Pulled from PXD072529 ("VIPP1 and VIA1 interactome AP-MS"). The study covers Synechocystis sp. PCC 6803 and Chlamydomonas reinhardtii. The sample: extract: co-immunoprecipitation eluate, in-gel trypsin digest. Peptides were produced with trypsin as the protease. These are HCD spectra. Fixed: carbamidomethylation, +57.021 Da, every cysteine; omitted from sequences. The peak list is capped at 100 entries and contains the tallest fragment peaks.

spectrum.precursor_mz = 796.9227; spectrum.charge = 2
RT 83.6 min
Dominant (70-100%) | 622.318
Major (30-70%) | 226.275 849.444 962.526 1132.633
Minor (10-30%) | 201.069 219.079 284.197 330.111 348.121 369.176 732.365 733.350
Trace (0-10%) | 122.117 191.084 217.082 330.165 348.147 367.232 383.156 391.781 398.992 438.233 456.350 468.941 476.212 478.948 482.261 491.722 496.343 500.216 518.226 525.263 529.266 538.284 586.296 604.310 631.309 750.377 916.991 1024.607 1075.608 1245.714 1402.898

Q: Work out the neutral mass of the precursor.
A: It comes to 1591.831 Da, via (m/z − 1.00728) × 2.

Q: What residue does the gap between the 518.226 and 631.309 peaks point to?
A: A residue mass of 113.084, that of leucine or isoleucine (L/I), matches the observed gap of 113.083.

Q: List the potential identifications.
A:
- MSELGLLVQPSYQK	0.99

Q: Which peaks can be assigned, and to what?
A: a2 = 191.084 | b2-H2O = 201.069 | int. SE = 217.082 | b2 = 219.079 | int. LGL = 284.197 | b3-H2O = 330.111 | int. SEL = 330.165 | b3 = 348.121 | y3 = 438.233 | int. QPSY = 476.212 | b5-H2O = 500.216 | b5 = 518.226 | y4 = 525.263 | y5-H2O = 604.310 | y5 = 622.318 | b6 = 631.309 | y6-H2O = 732.365 | y6-NH3 = 733.350 | y6 = 750.377 | y7 = 849.444 | y8 = 962.526 | y9 = 1075.608 | y10 = 1132.633 | y11 = 1245.714

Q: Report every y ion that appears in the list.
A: y3, y4, y5, y6, y7, y8, y9, y10 and y11.

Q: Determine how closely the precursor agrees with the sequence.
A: The error is +1.8 ppm, given a calculated m/z of 796.9213.

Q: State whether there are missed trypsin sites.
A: Count: 0.

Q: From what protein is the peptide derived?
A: TROVE domain-containing protein (CHLRE_17g726850v5, A0A2K3CQP7, Chlamydomonas reinhardtii), residues 553 to 566.